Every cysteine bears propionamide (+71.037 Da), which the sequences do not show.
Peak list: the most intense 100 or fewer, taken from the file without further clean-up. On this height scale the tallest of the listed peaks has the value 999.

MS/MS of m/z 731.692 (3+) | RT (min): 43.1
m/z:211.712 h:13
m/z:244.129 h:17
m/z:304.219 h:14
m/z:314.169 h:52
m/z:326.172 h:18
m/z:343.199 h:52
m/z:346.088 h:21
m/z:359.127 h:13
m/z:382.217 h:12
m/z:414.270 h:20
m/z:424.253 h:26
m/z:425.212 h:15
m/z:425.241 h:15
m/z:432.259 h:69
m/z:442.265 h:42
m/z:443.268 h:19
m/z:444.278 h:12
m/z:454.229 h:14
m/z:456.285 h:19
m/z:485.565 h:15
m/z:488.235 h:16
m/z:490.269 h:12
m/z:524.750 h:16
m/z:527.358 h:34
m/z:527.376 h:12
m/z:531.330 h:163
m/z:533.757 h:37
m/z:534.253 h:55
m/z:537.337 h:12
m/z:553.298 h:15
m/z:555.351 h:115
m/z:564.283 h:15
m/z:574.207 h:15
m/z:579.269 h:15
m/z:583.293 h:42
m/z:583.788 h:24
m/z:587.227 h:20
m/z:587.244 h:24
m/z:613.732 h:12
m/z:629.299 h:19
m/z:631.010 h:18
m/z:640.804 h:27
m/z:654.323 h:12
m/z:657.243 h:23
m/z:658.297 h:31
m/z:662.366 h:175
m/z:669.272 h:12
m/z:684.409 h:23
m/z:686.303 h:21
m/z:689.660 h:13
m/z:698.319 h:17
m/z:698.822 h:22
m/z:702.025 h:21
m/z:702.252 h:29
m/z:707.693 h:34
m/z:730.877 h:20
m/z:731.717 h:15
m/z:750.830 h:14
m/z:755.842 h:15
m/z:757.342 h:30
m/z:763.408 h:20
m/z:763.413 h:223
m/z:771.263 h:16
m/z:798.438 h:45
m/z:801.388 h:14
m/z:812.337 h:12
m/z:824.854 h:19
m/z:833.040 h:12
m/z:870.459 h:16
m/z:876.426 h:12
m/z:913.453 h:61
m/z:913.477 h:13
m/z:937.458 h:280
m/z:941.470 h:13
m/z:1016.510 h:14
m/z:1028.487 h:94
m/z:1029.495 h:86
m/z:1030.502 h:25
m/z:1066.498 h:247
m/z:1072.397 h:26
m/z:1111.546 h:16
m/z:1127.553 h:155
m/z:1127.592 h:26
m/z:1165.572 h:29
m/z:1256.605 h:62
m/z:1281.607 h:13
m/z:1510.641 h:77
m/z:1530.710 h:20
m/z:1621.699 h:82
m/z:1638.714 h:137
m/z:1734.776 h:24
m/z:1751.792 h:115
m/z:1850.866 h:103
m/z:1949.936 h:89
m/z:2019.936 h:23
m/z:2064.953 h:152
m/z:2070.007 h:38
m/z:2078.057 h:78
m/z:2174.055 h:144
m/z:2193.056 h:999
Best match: KDVVIQDDDVECTMVEKR (near certain, 99%)
PTMs: only the fixed ones | Calculated monoisotopic mass: 2192.0453 Da | Cleavages seen: 15 of 17 | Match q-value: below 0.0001 | Neutral mass: 2192.054 Da | Residues the ladder does not order: E16-R18
Annotated peaks: 432.259: y3+; 531.330: y4+; 662.366: y5+; 763.413: y6+; 382.217: y6++; 937.458: y7+; 1066.498: y8+; 533.757: y8++; 1165.572: y9+; 583.293: y9++; 640.804: y10++; 698.319: y11++; 1510.641: y12+; 755.842: y12++; 1638.714: y13+; 1751.792: y14+; 1850.866: y15+; 1949.936: y16+; 2064.953: y17+; 244.129: b2+; 343.199: b3+; 442.265: b4+; 555.351: b5+; 798.438: b7+; 913.453: b8+; 1028.487: b9+; 1127.553: b10+; 564.283: b10++; 1256.605: b11+; 524.750: y8-H2O++; 1621.699: y13-NH3+; 1734.776: y14-NH3+; 326.172: b3-NH3+; 424.253: b4-H2O+; 425.241: b4-NH3+; 537.337: b5-H2O+; 757.342: b13-H2O++; 414.270: a4+; 527.358: a5+; 2193.056: prec+; 314.169: internal DVV; 346.088: internal DDD; 443.268: b4+ M+1; 698.822: y11++ M+1; 1029.495: b9+ M+1; 1030.502: b9+ M+2

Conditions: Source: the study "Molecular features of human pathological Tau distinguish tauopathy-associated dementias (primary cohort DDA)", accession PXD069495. This one is from Homo sapiens. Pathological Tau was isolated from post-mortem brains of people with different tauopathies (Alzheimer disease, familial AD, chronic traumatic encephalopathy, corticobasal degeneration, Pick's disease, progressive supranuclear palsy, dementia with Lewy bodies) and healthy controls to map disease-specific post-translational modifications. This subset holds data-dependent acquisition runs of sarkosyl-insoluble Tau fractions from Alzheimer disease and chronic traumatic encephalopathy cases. The sample: material: cerebral cortex; clinical group: Alzheimer disease; extract: sarkosyl-insoluble fraction. Protease for the digest: trypsin. These spectra were measured on timsTOF Pro.